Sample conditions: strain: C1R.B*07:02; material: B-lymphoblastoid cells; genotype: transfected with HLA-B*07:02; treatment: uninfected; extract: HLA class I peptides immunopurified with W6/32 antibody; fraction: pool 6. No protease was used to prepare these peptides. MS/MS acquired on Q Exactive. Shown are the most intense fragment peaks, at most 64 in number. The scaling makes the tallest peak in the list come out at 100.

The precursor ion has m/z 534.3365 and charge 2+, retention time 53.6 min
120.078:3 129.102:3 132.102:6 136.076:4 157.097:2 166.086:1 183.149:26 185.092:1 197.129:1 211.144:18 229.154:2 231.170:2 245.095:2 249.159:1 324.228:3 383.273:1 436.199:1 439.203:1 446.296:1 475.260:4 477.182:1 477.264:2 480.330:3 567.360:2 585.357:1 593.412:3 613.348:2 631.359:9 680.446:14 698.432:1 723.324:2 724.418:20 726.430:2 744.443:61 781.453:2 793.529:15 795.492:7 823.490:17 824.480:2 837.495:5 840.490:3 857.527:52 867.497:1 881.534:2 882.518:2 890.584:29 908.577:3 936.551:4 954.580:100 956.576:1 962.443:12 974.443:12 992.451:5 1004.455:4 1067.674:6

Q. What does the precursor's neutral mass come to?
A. Computed: 1066.658 Da. Method: (m/z − 1.00728) × 2.

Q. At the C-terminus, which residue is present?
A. Leucine or isoleucine, i.e. L/I.

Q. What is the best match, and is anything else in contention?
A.
#1 LPILRPM(+15.99)VL (confident, 99%)

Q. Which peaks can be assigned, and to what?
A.
- 132.102: y1
- 183.149: a2
- 211.144: b2
- 231.170: y2
- 245.095: int. PM(+15.99)
- 324.228: b3
- 383.273: int. ILR
- 475.260: y4
- 480.330: int. PILR
- 567.360: y5-CH4SO
- 593.412: b5
- 631.359: y5
- 680.446: y6-CH4SO
- 724.418: int. PILRPM(+15.99)
- 744.443: y6
- 793.529: y7-CH4SO
- 837.495: b7
- 857.527: y7
- 890.584: y8-CH4SO
- 954.580: y8

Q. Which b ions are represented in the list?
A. b2, b3, b5 and b7.

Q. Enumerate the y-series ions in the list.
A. y1, y2, y4, y5, y6, y7 and y8.